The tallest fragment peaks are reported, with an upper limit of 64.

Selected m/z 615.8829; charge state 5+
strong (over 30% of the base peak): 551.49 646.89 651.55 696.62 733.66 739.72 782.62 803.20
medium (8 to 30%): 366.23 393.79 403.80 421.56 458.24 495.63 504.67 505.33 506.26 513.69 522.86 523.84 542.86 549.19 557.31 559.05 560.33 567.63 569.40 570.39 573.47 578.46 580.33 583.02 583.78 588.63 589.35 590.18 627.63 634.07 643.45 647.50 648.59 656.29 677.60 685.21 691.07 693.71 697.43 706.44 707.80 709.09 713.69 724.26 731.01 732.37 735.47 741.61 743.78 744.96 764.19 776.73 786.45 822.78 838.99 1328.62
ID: SKEEPC[+57.0215]EEGSLPQSLHTHQDTQGTSHR
Confidence in the match: very high
Chemical formula: C124H195N41O49S
Monoisotopic mass: 3074.3748 Da
Precursor mass error: +1.1 ppm
Intensity explained: 26%
Backbone bonds with an ion: 9 of 26
Source protein: Myelin regulatory factor (MYRF, Q9Y2G1)
Location: 1079-1105
Species: Homo sapiens
Neutral mass: 3074.378 Da
Order not fixed by the main ion series: S1-C6, G9-S10, L11-P12, S14-D20, G23-R27
What each peak is:
366.23,b6²⁺
393.79,y7²⁺
557.31,y5
578.46,y15³⁺
648.59,y17³⁺
685.21,y6
696.62,y19³⁺
739.72,y20³⁺
782.62,y21³⁺
786.45,y7
803.20,y14²⁺

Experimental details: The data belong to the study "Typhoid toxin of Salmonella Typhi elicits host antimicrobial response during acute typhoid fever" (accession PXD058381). Organism(s): Homo sapiens. The proteins were cleaved with trypsin. Fragmentation was carried out by CID, with LTQ Orbitrap Elite as the instrument. Low-resolution MS/MS; allow 0.5 m/z on fragment masses.